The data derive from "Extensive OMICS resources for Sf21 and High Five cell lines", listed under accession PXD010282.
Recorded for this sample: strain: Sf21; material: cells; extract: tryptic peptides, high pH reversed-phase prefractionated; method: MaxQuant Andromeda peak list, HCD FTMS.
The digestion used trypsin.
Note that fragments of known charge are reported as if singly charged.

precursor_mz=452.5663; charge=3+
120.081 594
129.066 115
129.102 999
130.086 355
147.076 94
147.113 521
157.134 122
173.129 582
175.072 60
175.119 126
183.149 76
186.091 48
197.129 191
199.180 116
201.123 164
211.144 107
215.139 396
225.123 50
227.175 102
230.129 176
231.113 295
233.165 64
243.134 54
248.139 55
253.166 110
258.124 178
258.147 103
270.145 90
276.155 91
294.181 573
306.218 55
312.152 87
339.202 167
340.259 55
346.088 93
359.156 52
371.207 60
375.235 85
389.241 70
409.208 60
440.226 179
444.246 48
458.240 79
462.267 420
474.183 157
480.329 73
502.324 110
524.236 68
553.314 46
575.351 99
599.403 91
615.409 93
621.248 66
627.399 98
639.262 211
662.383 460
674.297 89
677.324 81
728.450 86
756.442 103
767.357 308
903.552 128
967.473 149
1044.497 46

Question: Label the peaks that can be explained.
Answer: 147.11 = y1; 294.18 = y2; 409.21 = y3; 524.24 = y4; 639.26 = y5; 767.36 = y6; 967.47 = y8; 129.10 = y1-18; 130.09 = y1-17; 621.25 = y5-18; 258.12 = b2-18; 371.21 = b3-18; 458.24 = b4-18; 1044.50 = b9-18; 248.14 = a2; 346.09 = internal DDD; 359.16 = internal KDD; 444.25 = internal SIKD; 474.18 = internal KDDD; 120.08 = immonium F

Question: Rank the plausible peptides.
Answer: QFISIKDDDFK (99%)